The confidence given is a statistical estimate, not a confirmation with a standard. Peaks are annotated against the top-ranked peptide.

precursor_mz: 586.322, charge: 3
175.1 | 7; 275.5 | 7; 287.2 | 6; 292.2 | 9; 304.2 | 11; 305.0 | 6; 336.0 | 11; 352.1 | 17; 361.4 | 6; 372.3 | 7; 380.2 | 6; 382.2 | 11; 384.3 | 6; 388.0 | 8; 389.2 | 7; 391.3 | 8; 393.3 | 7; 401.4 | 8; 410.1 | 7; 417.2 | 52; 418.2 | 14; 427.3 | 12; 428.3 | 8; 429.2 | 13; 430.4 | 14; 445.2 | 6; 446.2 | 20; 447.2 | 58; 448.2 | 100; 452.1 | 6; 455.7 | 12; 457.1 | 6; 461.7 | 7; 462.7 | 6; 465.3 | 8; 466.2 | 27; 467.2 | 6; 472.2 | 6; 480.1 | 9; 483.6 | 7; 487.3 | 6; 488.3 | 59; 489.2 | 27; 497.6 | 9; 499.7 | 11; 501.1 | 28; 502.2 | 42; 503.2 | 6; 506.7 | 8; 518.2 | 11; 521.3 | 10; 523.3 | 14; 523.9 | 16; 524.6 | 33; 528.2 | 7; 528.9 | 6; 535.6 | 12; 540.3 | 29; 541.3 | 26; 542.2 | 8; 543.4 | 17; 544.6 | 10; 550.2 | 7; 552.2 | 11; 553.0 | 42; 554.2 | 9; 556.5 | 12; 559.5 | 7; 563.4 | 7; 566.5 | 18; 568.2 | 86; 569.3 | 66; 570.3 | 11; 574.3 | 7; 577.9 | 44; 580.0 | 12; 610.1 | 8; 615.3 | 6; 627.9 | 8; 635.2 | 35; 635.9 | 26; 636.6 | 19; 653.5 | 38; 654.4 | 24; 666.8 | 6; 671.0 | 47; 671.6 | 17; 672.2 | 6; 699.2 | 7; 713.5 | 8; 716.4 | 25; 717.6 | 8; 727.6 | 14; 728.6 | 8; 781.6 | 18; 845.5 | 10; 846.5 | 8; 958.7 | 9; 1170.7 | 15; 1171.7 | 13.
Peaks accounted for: 175.1 y1 +R, 304.2 y2 +E, 417.2 y3 +I, 488.3 y4 +A, 716.4 y6 +EV, 845.5 y7 +E, 553.0 y9^2+ +QM, 427.3 b4, 540.3 b5 +L, 653.5 b6 +L, 781.6 b7 +Q, 391.3 b7^2+, 521.3 b9^2+ +ME, 1170.7 b10 +E, 635.2 b11^2+ +V, 671.0 b12^2+ +A, 727.6 b13^2+ +I, 287.2 y2-NH3, 713.5 y12-H2O^2+, 418.2 y3 isotope, 489.2 y4 isotope, 717.6 y6 isotope, 1171.7 b10 isotope
Candidates: {"IEAILLQMEEVAIER": "secure"}
Modified residues: none; Monoisotopic mass: 1755.9441 Da; Matched intensity: 31%; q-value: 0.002; Neutral mass: 1755.944 Da; Residues whose order the peaks leave open: I1-I4

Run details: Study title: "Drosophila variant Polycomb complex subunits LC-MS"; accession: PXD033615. Sample details: organism: Drosophila melanogaster; material: embryo nuclear extract; time: 12 to 24 h embryos; treatment: bait Pcl; genotype: BioTAP-tagged transgenic line; method: BioTAP-XL affinity purification. Proteins were digested with trypsin. Method used for fragmentation: CID. Fragments were measured at unit resolution, so match them within 0.5 m/z.